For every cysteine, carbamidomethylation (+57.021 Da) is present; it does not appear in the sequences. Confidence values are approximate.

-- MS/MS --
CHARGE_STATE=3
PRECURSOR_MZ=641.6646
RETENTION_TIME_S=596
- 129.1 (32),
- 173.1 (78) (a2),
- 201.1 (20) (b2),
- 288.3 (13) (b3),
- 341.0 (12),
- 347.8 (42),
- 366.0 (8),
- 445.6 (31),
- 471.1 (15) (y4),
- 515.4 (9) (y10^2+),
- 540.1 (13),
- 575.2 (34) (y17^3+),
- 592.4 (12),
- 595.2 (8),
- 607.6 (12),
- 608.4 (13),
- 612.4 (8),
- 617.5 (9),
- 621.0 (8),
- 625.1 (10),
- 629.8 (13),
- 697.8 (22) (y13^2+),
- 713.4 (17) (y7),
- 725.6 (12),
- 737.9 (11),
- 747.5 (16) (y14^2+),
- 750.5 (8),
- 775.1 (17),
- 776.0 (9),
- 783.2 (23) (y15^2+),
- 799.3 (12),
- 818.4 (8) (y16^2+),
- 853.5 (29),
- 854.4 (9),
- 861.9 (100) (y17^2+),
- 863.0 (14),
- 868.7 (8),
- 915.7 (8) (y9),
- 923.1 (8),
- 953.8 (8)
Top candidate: SLSAAVNHNNTTAGNPAKR
Assignment confidence: 99%
Not ruled out: none
Modified residues: none; Precursor mass error: +0.1 ppm; Cleavages seen: 9 of 18; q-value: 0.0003; Precursor neutral mass: 1921.972 Da

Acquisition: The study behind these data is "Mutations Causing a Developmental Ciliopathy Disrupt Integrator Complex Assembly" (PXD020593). Organisms in this study: Drosophila melanogaster and Homo sapiens. Enzyme used for proteolysis: trypsin. The data come from Orbitrap Fusion. Fragment masses are of low resolution, good to about 0.5 m/z.